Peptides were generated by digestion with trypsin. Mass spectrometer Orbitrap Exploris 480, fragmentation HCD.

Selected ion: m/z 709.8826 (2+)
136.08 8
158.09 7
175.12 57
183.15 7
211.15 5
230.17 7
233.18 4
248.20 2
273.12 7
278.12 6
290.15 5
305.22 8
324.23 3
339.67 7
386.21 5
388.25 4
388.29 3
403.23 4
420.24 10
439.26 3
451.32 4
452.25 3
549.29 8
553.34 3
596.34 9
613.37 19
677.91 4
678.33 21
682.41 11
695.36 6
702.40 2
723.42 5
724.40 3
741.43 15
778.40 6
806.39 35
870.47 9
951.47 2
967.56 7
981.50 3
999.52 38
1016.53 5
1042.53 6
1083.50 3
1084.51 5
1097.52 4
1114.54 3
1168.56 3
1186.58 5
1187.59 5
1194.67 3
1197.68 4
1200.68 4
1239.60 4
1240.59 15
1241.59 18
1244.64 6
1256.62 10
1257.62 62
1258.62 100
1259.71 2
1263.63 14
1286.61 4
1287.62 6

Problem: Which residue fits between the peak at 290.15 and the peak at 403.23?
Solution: The gap is 113.08, which matches leucine or isoleucine (L/I), residue mass 113.08.

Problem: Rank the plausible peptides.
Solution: (tmtpro)-DEEQPLLDR, 0.99

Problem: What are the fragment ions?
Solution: 158.09 [y1-NH3]; 175.12 [y1]; 183.15 [int PL-CO]; 211.15 [int PL]; 273.12 [y2-NH3]; 290.15 [y2]; 305.22 [cleaved tag]; 324.23 [int PLL]; 386.21 [y3-NH3]; 403.23 [y3]; 420.24 [b1]; 439.26 [int PLLD]; 549.29 [b2]; 596.34 [y5-NH3]; 613.37 [y5]; 678.33 [b3]; 723.42 [y6-H2O]; 724.40 [y6-NH3]; 741.43 [y6]; 778.40 [a4]; 806.39 [b4]; 870.47 [y7]; 981.50 [y8-H2O]; 999.52 [y8]; 1016.53 [b6]; 1244.64 [b8]

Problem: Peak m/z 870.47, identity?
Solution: The ion at m/z 870.47 is y7, corresponding to the last 7 residues (EQPLLDR), charge 1+.

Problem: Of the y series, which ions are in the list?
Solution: y1, y2, y3, y5, y6, y7 and y8.